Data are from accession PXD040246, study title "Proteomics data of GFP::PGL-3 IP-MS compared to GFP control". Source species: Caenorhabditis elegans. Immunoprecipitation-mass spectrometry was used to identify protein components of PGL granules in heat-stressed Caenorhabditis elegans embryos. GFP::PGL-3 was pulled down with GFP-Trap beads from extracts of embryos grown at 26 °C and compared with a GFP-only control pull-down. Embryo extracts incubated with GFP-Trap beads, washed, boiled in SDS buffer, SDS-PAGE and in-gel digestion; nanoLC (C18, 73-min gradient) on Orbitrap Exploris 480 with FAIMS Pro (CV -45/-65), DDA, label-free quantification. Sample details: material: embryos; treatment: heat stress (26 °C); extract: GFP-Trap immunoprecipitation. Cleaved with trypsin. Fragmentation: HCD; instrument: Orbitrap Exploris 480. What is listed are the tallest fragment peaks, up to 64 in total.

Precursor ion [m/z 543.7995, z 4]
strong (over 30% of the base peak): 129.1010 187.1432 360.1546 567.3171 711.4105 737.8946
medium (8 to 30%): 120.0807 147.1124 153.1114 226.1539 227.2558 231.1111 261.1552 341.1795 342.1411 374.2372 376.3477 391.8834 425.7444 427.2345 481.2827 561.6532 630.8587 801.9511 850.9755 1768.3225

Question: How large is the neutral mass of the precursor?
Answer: Multiplying (m/z − 1.00728) by 4 gives a neutral mass of 2171.169 Da.

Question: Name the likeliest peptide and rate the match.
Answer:
* (pyro)-QFTLPKDVDLAHIHTVINK - 99%

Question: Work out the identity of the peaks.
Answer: y15^3 at 567.3171, y1-H2O at 129.1010, b3 at 360.1546, y13^2 at 737.8946, y6 at 711.4105, y2 at 261.1552, PK internal at 226.1539, a2 at 231.1111, imm. F at 120.0807, y8^2 at 481.2827, y14^2 at 801.9511, y11^2 at 630.8587, y1 at 147.1124, b3-H2O at 342.1411, b6-NH3^2 at 341.1795, y3 at 374.2372

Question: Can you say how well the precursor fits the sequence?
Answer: The calculated value is m/z 543.8007, and the resulting error is -2.3 ppm.

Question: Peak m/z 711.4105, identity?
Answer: The peak at m/z 711.4105 is y6: the last 6 residues (HTVINK), charge 1+.

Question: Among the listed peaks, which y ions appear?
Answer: y1, y2, y3, y6, y8, y11, y13, y14 and y15.

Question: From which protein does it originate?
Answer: Stress-induced protein 1 (sip-1, Q20363), residues 98 to 116.